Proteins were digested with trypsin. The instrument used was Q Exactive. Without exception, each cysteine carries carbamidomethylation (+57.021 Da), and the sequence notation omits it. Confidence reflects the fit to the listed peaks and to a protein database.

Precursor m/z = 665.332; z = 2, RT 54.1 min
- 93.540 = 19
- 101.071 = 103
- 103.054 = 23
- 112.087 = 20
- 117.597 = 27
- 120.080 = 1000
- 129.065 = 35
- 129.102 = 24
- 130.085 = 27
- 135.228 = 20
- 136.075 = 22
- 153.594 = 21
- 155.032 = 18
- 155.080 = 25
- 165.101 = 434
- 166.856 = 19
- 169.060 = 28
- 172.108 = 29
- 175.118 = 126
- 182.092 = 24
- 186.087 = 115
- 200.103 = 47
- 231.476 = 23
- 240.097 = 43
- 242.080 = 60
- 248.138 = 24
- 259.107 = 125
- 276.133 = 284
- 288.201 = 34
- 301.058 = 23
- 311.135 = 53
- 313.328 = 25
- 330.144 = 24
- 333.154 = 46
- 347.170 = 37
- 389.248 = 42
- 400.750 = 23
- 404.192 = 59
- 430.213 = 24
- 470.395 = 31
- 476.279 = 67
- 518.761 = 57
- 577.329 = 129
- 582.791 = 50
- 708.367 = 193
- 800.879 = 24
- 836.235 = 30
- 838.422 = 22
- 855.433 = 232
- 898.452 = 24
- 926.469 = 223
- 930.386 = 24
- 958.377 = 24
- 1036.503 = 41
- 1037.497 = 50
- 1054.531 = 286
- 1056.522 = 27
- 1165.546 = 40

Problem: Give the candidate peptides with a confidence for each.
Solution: {"FQQAFMTSTLR": "99%"}

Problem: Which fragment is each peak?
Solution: 101.071 immonium Q, 112.087 immonium R-NH3, 120.080 immonium F, 172.108 internal QA-CO, 175.118 y1, 200.103 internal QA, 248.138 a2, 259.107 b2-NH3, 276.133 b2, 288.201 y2, 347.170 internal QAF, 389.248 y3, 404.192 b3, 476.279 y4, 518.761 y9-H2O²⁺, 577.329 y5, 582.791 y10-H2O²⁺, 708.367 y6, 855.433 y7, 926.469 y8, 1037.497 y9-NH3, 1054.531 y9

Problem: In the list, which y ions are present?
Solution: y1, y2, y3, y4, y5, y6, y7, y8 and y9.

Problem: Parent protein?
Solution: Glycerol-3-phosphate dehydrogenase [NAD(P)+] (gpsA, A0A0K2G7I1), residues 170 to 180.